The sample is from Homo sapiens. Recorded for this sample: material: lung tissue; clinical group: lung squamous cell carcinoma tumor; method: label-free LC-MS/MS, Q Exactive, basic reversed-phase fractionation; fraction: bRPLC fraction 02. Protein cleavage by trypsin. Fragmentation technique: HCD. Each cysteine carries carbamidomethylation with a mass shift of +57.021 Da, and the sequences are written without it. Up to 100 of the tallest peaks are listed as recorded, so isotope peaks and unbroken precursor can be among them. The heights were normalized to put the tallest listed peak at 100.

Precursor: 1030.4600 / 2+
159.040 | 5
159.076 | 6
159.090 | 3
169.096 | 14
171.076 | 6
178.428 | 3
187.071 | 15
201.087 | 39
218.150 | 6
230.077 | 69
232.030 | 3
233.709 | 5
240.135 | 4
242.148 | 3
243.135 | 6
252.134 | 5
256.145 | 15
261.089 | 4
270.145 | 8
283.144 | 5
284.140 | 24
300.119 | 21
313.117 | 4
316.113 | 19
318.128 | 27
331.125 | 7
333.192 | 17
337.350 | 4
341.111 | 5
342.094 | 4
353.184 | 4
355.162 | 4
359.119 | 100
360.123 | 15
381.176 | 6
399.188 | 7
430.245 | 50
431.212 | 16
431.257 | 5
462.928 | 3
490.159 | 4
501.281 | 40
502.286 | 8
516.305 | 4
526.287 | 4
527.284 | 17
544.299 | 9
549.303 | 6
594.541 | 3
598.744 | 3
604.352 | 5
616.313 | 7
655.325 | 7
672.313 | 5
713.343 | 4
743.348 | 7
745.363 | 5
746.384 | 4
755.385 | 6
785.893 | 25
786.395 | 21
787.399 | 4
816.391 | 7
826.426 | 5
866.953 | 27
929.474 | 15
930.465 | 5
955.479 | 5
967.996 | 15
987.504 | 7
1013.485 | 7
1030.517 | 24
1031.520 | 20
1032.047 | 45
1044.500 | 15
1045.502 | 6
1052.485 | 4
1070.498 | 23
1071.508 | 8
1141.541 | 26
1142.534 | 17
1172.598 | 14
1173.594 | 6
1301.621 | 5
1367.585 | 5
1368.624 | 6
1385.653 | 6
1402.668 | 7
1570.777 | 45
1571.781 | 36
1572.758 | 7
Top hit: [+43.0058]-DAEMPATEKDLAEDAPWK
Match confidence: highly likely, 90%
Lower-ranked matches: none
Mods: carbamylation on the N-terminus | Calculated monoisotopic mass: 2058.9204 Da | Error: -7.3 ppm | Taxon: Homo sapiens | Residues whose order the peaks leave open: P5-E8, A12-E13, W17-K18
Annotation:
159.040 → b1
159.076 → internal DA-CO
159.090 → imm(W)
169.096 → internal PA
187.071 → internal DA
201.087 → internal AE
230.077 → b2
252.134 → internal PAT-H2O
256.145 → internal PW-CO
261.089 → internal EM
270.145 → internal PAT
284.140 → internal PW
316.113 → internal AED
331.125 → a3
333.192 → y2
341.111 → b3-H2O
359.119 → b3
360.123 → b3 iso1
399.188 → internal PATE
430.245 → y3
490.159 → b4
501.281 → y4
502.286 → y4 iso1
527.284 → internal PATEK
616.313 → y5
785.893 → y14²⁺
786.395 → y14²⁺ iso1
816.391 → y7
929.474 → y8
1044.500 → y9
1045.502 → y9 iso1
1172.598 → y10
1173.594 → y10 iso1
1385.653 → y12-NH3
1570.777 → y14
1571.781 → y14 iso1